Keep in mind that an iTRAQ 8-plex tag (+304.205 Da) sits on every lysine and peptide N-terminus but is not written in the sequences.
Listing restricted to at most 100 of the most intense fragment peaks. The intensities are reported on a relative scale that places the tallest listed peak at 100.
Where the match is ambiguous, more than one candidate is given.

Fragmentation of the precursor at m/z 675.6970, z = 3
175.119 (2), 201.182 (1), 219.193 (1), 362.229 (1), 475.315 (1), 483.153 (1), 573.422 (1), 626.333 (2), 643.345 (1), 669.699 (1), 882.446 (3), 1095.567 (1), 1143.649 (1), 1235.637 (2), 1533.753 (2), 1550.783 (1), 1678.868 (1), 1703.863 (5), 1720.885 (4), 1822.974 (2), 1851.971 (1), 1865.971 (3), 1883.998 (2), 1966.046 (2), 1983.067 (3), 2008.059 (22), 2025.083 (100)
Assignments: 2025.08 parent, 882.45 y(10), 175.12 y(1), 1533.75 y(16)-NH3, 626.33 y(13)++, 1143.65 b(8), 669.70 parent-H2O+++, 1550.78 y(16), 475.32 b(2), 1095.57 y(12), 362.23 b(1)
Possible peptides:
- GLP(+15.99)GERGRP(+15.99)GAP(+15.99)GPAGAR [35%]

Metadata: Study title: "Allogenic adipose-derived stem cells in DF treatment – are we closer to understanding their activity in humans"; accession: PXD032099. The sample originates from Homo sapiens. Sample conditions: material: wound scraping; clinical group: neuropathic diabetic foot ulcer. Proteins were cut into peptides with trypsin. For these measurements the instrument was Q Exactive. The peak lists were processed by MaxQuant, which moves fragments of known charge to their 1+ m/z.